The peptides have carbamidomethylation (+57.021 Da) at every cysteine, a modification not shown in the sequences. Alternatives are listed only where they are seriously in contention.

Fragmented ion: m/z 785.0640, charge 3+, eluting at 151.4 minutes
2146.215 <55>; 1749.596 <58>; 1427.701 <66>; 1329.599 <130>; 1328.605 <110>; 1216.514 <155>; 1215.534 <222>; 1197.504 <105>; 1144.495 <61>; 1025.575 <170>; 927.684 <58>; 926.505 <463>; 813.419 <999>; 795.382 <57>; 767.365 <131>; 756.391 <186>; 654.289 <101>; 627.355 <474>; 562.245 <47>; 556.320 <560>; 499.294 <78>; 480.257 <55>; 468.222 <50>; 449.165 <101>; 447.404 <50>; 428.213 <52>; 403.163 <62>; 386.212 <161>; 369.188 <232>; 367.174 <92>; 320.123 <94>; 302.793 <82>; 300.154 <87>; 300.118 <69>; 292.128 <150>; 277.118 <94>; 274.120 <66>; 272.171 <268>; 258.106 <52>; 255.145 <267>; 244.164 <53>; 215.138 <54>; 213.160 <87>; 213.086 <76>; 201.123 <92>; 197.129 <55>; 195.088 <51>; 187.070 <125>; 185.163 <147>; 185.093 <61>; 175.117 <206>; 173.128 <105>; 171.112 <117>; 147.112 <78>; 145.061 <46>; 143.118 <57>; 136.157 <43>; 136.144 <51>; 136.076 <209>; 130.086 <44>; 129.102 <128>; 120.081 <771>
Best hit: N[Deamidated]GFELDATHGTAIVLGEAGINPR [98%]
PTMs: deamidation on N1
Molecular formula: C102H161N29O35
Calculated monoisotopic mass: 2352.1710 Da
Mass error: -0.3 ppm
Cleavages seen: 15 of 22
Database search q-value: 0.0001
Order not fixed by the main ion series: N1-F3, D6-T11
Labelled peaks: 120.081 (imm F) | 143.118 (internal LG-CO) | 145.061 (a2) | 171.112 (internal LG) | 175.117 (y1) | 185.163 (internal IV-CO) | 187.070 (internal DA) | 195.088 (internal HG) | 213.160 (internal IV) | 255.145 (y2-NH3) | 258.106 (internal GEA) | 272.171 (y2) | 277.118 (internal FE) | 292.128 (a3) | 300.154 (internal LDA) | 320.123 (b3) | 367.174 (internal ATHG) | 369.188 (y3-NH3) | 386.212 (y3) | 449.165 (b4) | 499.294 (y4) | 556.320 (y5) | 562.245 (b5) | 627.355 (y6) | 756.391 (y7) | 813.419 (y8) | 926.505 (y9) | 1025.575 (y10) | 1144.495 (b11) | 1197.504 (b12-H2O) | 1215.534 (b12) | 1328.605 (b13) | 1329.599 (b13 isotope) | 1427.701 (b14)

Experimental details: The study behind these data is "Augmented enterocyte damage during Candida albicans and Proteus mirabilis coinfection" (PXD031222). Species in the dataset: Candida albicans and Proteus mirabilis HI4320. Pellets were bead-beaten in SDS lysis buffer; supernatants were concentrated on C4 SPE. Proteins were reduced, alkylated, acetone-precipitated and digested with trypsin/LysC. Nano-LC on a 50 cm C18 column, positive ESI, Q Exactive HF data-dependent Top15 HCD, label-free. Recorded for this sample: strain: HI4320; medium: KBM cell culture medium; treatment: none (unconditioned medium); time: 5 h. Proteins were digested with trypsin. The mass spectrometer was Q Exactive HF.